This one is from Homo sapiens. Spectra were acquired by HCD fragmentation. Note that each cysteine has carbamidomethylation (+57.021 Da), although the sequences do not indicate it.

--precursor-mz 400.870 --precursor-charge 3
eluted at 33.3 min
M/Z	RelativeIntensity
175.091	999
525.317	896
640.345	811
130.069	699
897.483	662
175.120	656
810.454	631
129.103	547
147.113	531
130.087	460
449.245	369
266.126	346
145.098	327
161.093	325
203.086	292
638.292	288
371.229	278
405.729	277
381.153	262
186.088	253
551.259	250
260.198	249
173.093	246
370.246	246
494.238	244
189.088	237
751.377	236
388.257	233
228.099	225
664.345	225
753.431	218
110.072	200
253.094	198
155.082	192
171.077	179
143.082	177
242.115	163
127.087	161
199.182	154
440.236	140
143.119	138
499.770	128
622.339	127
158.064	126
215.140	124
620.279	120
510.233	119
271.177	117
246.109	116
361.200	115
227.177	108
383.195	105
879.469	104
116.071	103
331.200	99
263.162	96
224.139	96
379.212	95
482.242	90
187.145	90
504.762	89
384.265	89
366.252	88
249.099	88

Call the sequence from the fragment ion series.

Precursor m/z 400.870 at 3+ works out to 1199.588 Da neutral mass.

Stepping through the y ions from the C-terminus, beginning from water plus a proton (19.018):
y1 147.113: +128.095 = K
y2 260.198: +113.085 = L/I
y3 388.257: +128.059 = Q
y4 525.317: +137.060 = H
y5 640.345: +115.028 = D
y6 753.431: +113.086 = L/I
y7 810.454: +57.023 = G
y8 897.483: +87.029 = S
Between the last y ion and the whole peptide (MH+): 303.11 = residues left unassigned

Putting the steps together: [gap 303.11]SGLDHQLK. This is not a full sequence. L is written for L/I.

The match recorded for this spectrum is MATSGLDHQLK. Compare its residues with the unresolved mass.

The gap of 303.11 is MAT, calculated 303.125.
Whole peptide: calculated 1199.597 Da, measured 1199.588.

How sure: good
Labelled peaks: immonium H = 110.072 | y1-H2O = 129.103 | y1-NH3 = 130.087 | internal-AT-CO = 145.098 | y1 = 147.113 | internal-AT-H2O = 155.082 | internal-TS-CO = 161.093 | internal-TS-H2O = 171.077 | internal-AT = 173.093 | a2 = 175.091 | internal-TS = 189.088 | b2 = 203.086 | internal-TSG-H2O = 228.099 | internal-TSG = 246.109 | internal-DH = 253.094 | y2 = 260.198 | y4^2 = 263.162 | internal-HQ = 266.126 | y3-H2O = 370.246 | y3-NH3 = 371.229 | internal-HQL = 379.212 | internal-DHQ = 381.153 | y3 = 388.257 | y7^2 = 405.729 | y8-H2O^2 = 440.236 | y8^2 = 449.245 | internal-LDHQ = 494.238 | y9^2 = 499.770 | y4 = 525.317 | y5-H2O = 622.339 | y5 = 640.345 | y6 = 753.431 | y7 = 810.454 | y8-H2O = 879.469 | y8 = 897.483